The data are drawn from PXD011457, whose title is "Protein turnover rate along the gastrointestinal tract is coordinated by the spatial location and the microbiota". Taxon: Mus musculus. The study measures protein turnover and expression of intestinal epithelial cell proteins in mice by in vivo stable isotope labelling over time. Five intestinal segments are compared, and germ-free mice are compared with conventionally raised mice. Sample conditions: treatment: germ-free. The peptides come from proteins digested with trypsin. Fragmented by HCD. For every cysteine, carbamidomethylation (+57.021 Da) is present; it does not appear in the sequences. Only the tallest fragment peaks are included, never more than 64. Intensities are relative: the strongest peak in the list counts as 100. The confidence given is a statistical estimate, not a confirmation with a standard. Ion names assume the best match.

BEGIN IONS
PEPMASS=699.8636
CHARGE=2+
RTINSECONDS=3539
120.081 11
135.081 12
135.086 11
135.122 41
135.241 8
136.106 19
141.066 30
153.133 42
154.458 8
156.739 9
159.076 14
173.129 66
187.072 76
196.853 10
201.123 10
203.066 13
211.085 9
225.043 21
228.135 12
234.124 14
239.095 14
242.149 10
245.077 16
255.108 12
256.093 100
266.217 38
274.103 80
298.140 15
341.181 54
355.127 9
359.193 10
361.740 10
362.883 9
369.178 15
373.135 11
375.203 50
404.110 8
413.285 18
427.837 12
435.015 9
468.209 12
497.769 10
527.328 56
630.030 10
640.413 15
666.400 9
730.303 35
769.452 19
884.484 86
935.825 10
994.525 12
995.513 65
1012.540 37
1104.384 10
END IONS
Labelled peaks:
mz,ion
256.093,b3-H2O
884.484,y7
274.103,b3
187.072,b2
173.129,internal SL-CO
995.513,y8-NH3
527.328,y4
375.203,internal INF
153.133,y1
135.122,y1-H2O
266.217,y2
1012.540,y8
136.106,y1-NH3
769.452,y6
413.285,y3
245.077,internal DE
369.178,b4-H2O
640.413,y5
159.076,a2
203.066,internal DS
228.135,internal IN
994.525,y8-H2O
120.081,immonium F
373.135,internal QDE
201.123,internal SL
242.149,internal LQ
497.769,y8-H2O++
355.127,internal QDE-H2O
Putative peptide: ADSLQDEINFLK[Label:13C(6)] (almost certain)
PTMs: a heavy SILAC label on K12; Chemical formula: C55[13C]6H97N15O22; Precursor mass error: -0.5 ppm; Source protein: Keratin, type II cytoskeletal 7 (Krt7, Q9DCV7); Location: 209-220; Protein's organism: Mus musculus; Measured neutral mass: 1397.713 Da; Order not shown by the fragments: A1-D2